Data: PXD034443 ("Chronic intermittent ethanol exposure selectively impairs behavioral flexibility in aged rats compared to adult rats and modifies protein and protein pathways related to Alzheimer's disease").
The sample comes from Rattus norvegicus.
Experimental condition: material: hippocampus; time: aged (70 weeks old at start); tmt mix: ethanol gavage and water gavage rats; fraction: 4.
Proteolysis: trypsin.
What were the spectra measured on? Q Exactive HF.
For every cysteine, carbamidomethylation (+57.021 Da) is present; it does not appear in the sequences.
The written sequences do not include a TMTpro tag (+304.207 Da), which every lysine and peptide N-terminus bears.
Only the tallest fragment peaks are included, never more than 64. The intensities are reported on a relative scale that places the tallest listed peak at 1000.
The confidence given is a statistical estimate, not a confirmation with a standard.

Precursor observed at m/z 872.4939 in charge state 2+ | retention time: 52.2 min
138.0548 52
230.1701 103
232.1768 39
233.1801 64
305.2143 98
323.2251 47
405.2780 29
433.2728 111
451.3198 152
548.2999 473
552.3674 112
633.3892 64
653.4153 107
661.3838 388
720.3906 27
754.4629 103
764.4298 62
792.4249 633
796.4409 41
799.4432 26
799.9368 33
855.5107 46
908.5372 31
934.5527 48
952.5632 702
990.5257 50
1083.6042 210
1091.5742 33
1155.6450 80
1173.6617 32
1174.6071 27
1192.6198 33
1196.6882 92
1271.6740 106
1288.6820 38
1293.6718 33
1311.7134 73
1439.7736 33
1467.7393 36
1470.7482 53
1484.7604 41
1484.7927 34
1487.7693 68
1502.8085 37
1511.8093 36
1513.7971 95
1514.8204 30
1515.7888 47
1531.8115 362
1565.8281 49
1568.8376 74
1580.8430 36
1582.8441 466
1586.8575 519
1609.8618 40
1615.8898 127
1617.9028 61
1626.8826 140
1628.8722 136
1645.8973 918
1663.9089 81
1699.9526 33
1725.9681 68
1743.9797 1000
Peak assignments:
| m/z | ion |
|---|---|
| 305.2143 | whole tag |
| 405.2780 | a1 |
| 433.2728 | b1 |
| 451.3198 | y1 |
| 548.2999 | b2 |
| 552.3674 | y2 |
| 633.3892 | a3 |
| 653.4153 | y3 |
| 661.3838 | b3 |
| 754.4629 | y4 |
| 764.4298 | a4 |
| 792.4249 | b4 |
| 855.5107 | y5 |
| 934.5527 | y6-H2O |
| 952.5632 | y6 |
| 990.5257 | b6 |
| 1083.6042 | y7 |
| 1091.5742 | b7 |
| 1174.6071 | b8-H2O |
| 1192.6198 | b8 |
| 1196.6882 | y8 |
| 1293.6718 | b9 |
| 1311.7134 | y9 |
| 1743.9797 | precursor |
Candidates, best first:
1) QDIMPTTTTK 0.99
Mods: only the fixed ones
Molecular formula: C63[13C]14H132N14[15N]4O24S
Calculated monoisotopic mass: 1742.9734 Da
Explained intensity: 52%
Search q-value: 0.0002
From protein: Stonin-2 (Ston2, D4AB66)
Position in protein: 626-635
Organism: Rattus norvegicus
Neutral mass: 1742.973 Da
Order not fixed by the main ion series: none